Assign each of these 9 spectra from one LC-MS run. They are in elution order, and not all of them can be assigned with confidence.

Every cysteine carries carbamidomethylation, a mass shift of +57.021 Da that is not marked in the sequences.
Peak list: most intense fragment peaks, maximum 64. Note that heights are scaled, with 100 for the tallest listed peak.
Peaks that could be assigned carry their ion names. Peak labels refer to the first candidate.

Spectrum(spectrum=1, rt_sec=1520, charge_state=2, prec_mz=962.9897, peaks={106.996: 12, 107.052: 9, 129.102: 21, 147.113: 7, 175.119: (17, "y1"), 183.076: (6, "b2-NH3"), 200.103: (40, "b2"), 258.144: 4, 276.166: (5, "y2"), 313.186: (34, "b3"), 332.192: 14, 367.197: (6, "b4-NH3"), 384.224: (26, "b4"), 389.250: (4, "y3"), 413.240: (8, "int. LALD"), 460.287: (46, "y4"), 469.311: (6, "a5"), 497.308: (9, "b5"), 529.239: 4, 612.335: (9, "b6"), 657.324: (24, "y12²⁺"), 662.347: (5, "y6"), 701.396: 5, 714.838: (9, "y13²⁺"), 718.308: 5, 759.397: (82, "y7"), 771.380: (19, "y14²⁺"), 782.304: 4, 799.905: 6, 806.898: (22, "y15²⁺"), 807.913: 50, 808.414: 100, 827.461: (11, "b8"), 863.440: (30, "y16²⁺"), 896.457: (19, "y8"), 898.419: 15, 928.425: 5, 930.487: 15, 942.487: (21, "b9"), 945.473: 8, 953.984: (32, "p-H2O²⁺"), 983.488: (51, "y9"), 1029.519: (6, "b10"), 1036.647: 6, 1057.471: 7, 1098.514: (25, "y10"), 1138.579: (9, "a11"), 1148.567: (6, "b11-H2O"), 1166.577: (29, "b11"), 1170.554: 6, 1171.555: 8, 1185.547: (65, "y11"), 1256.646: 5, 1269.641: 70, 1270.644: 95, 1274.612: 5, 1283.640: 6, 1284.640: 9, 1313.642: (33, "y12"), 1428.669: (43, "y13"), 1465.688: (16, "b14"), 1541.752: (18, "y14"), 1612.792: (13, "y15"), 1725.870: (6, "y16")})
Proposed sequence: AQLALDKSDSHPSDALTR
ID confidence: 0.99
PTMs: none
Elemental formula: C80H133N25O30
Share of listed intensity explained: 62%
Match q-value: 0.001
Termini: one end was not made by the enzyme

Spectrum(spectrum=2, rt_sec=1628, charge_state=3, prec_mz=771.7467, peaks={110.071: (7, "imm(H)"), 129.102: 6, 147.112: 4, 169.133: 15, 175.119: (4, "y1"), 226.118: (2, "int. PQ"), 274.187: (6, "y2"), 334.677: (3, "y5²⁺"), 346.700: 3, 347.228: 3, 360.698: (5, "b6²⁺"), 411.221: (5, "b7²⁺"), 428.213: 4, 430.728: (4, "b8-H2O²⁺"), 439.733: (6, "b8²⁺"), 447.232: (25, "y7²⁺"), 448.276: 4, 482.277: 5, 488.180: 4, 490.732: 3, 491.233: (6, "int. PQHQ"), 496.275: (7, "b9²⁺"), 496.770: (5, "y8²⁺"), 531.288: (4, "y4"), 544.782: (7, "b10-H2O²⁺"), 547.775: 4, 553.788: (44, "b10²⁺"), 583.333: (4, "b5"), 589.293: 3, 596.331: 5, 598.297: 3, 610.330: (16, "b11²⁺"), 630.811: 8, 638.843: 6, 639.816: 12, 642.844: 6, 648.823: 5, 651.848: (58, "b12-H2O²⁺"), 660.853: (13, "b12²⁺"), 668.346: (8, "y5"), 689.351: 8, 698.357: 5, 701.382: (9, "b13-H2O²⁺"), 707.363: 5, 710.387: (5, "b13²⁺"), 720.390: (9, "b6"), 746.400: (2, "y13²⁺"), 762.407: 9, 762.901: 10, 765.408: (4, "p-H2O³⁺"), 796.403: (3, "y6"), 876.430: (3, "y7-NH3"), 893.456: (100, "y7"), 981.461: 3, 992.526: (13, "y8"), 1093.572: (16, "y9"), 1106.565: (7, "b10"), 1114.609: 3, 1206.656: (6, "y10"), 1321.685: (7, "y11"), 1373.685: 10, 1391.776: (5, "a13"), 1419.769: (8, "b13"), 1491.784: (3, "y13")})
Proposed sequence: RLQNAHTGLDLTVPQHQEVR via the M+1 peak
ID confidence: 0.99
PTMs: none
Elemental formula: C98H162N34O31
Share of listed intensity explained: 74%
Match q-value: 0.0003

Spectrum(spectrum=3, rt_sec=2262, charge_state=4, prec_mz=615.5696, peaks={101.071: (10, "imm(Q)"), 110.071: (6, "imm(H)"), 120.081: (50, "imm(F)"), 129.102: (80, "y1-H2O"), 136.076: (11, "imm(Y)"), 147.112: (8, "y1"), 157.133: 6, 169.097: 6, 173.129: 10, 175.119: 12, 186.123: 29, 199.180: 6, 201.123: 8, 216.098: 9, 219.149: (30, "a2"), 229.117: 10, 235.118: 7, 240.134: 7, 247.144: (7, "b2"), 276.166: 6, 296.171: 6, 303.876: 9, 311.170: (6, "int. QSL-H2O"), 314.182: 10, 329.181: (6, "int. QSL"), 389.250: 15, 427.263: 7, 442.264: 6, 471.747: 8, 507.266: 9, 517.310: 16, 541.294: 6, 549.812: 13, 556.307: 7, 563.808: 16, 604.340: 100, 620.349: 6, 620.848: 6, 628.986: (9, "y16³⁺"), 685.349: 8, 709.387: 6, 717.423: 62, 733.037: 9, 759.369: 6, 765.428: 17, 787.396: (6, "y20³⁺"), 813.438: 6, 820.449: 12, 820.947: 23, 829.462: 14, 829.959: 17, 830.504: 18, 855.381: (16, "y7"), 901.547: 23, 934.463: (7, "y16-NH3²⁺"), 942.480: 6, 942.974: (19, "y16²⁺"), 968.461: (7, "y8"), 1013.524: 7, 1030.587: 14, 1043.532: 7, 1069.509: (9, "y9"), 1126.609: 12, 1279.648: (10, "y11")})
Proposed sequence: VFQSLPHENKPLTLSN(deam)YQTNK
ID confidence: 0.40
Runners-up: VFQSLPHENKPLTLSNYQTN(deam)K - 0.30; VFQSLPHENKPLTLSNYQ(deam)TNK - 0.20
These differ only in where the modification sits.

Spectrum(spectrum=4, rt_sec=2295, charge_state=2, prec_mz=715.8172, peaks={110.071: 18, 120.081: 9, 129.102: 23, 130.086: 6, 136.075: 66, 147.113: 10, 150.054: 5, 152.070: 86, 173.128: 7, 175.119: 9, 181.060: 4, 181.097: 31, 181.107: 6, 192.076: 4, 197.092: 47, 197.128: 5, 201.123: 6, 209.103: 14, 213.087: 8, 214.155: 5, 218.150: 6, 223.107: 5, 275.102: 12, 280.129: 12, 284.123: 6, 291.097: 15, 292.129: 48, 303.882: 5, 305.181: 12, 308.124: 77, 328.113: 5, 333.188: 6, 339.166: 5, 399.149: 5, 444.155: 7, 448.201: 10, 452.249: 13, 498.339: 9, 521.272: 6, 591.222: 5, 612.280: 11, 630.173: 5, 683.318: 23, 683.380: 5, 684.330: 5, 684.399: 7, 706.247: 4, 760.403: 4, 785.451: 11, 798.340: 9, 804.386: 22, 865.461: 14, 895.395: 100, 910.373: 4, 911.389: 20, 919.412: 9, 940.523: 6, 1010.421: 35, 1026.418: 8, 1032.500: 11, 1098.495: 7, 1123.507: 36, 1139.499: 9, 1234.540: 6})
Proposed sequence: unidentified

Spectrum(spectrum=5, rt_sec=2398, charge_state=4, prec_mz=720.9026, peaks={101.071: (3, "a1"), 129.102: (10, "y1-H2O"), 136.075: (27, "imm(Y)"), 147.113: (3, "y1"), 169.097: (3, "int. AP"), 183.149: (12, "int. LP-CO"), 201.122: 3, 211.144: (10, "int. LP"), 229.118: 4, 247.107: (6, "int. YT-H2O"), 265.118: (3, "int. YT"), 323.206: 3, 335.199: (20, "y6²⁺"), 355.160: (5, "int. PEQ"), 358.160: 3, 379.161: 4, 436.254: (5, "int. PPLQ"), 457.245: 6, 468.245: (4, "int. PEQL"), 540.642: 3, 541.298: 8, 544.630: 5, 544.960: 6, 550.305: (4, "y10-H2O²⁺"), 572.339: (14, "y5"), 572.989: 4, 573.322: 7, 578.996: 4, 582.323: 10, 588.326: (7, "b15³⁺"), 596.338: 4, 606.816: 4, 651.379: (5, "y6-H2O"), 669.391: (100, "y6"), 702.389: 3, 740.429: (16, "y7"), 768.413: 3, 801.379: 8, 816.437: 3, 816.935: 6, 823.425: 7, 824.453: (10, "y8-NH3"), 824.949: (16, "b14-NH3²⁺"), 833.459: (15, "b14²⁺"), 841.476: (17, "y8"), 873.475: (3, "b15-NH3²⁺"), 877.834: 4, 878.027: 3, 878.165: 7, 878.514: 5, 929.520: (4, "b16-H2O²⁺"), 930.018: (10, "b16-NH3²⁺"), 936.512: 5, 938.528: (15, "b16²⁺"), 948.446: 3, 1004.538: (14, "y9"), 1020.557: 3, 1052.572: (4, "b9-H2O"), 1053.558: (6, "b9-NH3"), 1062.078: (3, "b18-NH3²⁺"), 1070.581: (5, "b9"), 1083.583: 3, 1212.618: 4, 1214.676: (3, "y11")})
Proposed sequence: QEESKKQLVKPEQLPIYTAPPLQSK via the M+1 peak
ID confidence: 0.90
PTMs: none
Elemental formula: C130H215N33O40
Share of listed intensity explained: 73%
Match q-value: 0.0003

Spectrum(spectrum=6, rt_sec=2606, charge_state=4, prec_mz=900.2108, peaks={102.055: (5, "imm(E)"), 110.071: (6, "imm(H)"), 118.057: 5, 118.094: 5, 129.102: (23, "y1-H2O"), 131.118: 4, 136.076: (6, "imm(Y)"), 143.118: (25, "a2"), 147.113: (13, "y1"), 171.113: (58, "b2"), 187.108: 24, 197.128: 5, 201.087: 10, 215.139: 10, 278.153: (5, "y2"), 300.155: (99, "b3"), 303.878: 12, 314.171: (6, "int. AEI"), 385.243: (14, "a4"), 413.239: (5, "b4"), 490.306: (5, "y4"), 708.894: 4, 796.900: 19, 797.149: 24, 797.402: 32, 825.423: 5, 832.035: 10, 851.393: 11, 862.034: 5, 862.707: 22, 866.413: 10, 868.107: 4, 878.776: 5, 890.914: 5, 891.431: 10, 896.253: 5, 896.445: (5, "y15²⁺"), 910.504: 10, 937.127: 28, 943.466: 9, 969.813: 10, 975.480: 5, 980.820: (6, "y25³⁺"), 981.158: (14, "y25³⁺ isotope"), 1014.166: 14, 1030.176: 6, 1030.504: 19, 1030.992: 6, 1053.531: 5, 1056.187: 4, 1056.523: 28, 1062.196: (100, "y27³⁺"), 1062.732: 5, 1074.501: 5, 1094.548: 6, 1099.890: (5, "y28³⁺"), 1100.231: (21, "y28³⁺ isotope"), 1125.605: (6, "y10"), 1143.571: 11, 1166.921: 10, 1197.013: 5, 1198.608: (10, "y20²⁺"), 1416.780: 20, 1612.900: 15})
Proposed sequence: VAEIPFNSTNKYQLSIHEREDSPQSHVLVMK via the M+1 peak
ID confidence: 0.85
Runners-up: another sequence or form - 0.15
PTMs: none
Elemental formula: C158H250N44O50S
Share of listed intensity explained: 48%
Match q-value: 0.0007

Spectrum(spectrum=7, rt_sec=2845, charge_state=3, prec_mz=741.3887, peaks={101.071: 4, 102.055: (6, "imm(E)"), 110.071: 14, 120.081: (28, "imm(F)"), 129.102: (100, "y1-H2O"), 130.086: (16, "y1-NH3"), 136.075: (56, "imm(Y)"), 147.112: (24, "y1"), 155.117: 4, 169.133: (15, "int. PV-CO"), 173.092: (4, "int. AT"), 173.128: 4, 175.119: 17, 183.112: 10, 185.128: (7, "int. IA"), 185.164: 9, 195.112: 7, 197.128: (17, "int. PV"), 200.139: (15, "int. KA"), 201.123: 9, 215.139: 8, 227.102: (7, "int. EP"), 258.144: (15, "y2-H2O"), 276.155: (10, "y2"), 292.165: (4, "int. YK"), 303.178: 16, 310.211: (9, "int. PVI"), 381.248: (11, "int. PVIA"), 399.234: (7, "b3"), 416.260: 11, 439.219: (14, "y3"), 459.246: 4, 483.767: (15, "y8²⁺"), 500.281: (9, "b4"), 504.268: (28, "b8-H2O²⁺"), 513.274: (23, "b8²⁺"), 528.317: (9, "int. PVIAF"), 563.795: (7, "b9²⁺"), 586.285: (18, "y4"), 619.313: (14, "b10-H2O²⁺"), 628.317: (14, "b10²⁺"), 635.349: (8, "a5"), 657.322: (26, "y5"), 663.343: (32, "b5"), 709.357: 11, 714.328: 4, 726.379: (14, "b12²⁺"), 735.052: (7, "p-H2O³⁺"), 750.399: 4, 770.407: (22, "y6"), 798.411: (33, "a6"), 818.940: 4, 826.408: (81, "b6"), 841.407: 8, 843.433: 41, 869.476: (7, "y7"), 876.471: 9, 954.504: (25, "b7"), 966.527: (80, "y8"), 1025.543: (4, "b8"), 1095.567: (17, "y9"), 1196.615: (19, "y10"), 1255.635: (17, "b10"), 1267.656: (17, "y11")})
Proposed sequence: RLETYYKATEPVIAFYEK via the M+1 peak
ID confidence: 0.99
PTMs: none
Elemental formula: C105H157N23O30
Share of listed intensity explained: 82%
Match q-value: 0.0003

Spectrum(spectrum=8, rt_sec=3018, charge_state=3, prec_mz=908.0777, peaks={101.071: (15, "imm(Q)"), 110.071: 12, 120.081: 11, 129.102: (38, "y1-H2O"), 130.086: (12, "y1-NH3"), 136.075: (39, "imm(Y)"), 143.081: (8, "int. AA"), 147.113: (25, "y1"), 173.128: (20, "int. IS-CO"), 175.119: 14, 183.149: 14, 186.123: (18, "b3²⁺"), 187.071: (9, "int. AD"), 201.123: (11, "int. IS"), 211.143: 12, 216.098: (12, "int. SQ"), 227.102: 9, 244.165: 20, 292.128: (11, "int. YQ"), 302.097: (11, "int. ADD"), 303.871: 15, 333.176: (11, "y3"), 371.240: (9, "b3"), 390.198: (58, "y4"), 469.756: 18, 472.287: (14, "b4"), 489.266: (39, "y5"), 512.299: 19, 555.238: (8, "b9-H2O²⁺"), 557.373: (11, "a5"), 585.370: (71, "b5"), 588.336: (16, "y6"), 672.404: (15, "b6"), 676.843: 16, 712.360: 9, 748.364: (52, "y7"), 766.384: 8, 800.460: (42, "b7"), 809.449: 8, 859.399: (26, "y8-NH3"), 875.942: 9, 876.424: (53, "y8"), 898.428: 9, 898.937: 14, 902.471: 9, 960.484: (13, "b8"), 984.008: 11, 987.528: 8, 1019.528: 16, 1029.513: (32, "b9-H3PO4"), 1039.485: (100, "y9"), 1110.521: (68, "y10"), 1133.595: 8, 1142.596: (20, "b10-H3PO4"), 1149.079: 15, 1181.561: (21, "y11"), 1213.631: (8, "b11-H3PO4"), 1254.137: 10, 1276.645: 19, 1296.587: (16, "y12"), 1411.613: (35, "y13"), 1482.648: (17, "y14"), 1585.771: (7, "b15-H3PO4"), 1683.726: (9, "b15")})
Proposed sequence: RTLTISQCS(ph)LADDAAYQCVVGGEK
ID confidence: 0.99
PTMs: phosphorylation on S9
Elemental formula: C109H181N32O43PS2
Share of listed intensity explained: 76%

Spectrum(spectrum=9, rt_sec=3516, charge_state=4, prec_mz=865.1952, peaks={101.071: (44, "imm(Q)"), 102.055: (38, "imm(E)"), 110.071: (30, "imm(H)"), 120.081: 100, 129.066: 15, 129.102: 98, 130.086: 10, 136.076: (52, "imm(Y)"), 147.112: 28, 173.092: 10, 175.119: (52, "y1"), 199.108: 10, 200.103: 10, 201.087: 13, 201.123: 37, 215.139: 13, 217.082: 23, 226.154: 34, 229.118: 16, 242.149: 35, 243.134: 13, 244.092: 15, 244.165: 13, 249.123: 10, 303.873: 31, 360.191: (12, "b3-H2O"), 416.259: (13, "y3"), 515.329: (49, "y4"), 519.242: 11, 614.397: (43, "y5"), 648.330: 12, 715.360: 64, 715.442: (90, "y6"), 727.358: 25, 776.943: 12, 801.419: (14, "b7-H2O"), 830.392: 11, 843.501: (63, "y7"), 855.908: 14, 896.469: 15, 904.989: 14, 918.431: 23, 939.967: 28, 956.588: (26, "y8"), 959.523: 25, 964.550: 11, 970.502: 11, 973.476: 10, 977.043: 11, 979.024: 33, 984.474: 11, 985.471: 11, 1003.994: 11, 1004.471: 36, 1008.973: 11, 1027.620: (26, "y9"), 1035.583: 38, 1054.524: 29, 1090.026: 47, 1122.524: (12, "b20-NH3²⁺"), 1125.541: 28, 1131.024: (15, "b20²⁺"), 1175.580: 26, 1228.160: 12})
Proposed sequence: YTLEQALLSASQEIEM(ox)HADNPAAIQTVVLQR via the M+2 peak
ID confidence: 0.85
Runners-up: another sequence or form - 0.15
PTMs: oxidation on M16
Elemental formula: C149H243N41O51S
Share of listed intensity explained: 34%
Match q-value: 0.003

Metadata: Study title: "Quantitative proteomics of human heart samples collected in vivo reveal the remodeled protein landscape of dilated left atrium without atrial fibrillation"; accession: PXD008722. This sample is of Homo sapiens origin. Sample conditions: material: right atrium biopsy; clinical group: mitral valve regurgitation; fraction: 4. Digestion was done with trypsin. Acquired on Q Exactive with HCD.